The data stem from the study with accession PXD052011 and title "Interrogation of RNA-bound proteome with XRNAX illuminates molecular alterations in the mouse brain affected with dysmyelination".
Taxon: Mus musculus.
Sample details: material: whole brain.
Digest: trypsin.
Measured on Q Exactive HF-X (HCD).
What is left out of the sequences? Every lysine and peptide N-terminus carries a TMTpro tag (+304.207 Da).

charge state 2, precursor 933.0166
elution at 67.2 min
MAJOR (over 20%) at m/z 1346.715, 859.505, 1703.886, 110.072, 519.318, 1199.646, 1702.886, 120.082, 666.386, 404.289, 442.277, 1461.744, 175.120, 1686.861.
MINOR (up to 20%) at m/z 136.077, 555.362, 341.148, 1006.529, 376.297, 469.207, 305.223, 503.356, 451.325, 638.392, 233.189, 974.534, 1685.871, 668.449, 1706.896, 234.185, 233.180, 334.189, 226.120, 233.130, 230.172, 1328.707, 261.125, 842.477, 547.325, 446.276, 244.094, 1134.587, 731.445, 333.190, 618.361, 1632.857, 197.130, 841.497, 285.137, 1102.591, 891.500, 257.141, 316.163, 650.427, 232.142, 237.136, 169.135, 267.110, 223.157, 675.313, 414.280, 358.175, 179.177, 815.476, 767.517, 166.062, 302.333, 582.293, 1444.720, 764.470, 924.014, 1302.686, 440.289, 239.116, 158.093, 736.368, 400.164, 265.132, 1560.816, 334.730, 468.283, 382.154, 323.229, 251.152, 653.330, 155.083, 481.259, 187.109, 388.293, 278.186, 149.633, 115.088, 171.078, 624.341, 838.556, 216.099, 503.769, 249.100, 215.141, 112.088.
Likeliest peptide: VDFPQDQLATLTGR, probability 0.99
PTMs: only the fixed ones
Precursor mass error: +9.2 ppm
Explained intensity: 51%
Bond coverage: 13 of 13
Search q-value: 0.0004
From protein: Malate dehydrogenase, mitochondrial (Mdh2, P08249)
Organism: Mus musculus
Measured neutral mass: 1864.019 Da
Order taken from the database: none
Fragment assignments: 112.088 = immonium R-NH3; 120.082 = immonium F; 158.093 = y1-NH3; 175.120 = y1; 197.130 = internal TL-H2O; 215.141 = internal TL; 216.099 = internal QD-CO; 226.120 = internal PQ; 232.142 = y2; 244.094 = internal QD; 316.163 = y3-NH3; 333.190 = y3; 341.148 = internal PQD; 404.289 = b1; 446.276 = y4; 469.207 = internal PQDQ; 519.318 = b2; 547.325 = y5; 582.293 = internal PQDQL; 618.361 = y6; 638.392 = a3; 653.330 = internal PQDQLA; 666.386 = b3; 731.445 = y7; 841.497 = y8-H2O; 842.477 = y8-NH3; 859.505 = y8; 891.500 = b5; 924.014 = precursor-H2O 2+; 974.534 = y9; 1006.529 = b6; 1102.591 = y10; 1134.587 = b7; 1199.646 = y11; 1328.707 = y12-H2O; 1346.715 = y12; 1444.720 = y13-NH3; 1461.744 = y13